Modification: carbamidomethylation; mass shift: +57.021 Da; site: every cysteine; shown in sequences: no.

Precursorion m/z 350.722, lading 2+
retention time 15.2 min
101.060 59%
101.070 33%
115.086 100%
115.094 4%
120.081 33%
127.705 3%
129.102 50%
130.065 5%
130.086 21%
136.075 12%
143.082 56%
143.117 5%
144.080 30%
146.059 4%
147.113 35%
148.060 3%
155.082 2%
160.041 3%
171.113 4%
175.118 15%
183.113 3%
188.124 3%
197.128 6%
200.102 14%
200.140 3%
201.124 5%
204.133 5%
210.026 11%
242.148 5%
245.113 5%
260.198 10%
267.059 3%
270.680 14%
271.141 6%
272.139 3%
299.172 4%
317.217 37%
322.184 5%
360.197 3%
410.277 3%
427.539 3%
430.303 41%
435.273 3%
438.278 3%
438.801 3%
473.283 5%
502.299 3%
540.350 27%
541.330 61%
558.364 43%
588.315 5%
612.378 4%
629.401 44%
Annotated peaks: 101.070 immonium Q, 115.086 a2, 129.102 y1-H2O, 130.086 y1-NH3, 143.082 b2, 143.117 internal LG-CO, 147.113 y1, 171.113 internal LG, 200.102 internal AQ, 260.198 y2, 271.141 b3, 299.172 internal QLG, 317.217 y3, 430.303 y4, 541.330 y5-NH3, 558.364 y5, 612.378 y6-NH3, 629.401 y6
Proposed peptide: AAQLGLK
Confidence in the match: confident
Mods: none | Calculated monoisotopic mass: 699.4279 Da | Bond coverage: 6 of 6 | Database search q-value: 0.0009 | Protein: Dihydrolipoyl dehydrogenase (bfmBC, P54533) | Protein's organism: Bacillus subtilis | Order not fixed by the main ion series: none

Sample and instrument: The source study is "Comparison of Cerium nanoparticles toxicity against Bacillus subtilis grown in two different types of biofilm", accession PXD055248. Biological source: Bacillus subtilis. Sample details: strain: NCIB3610. The digestion used trypsin. The measurements were made on Q Exactive.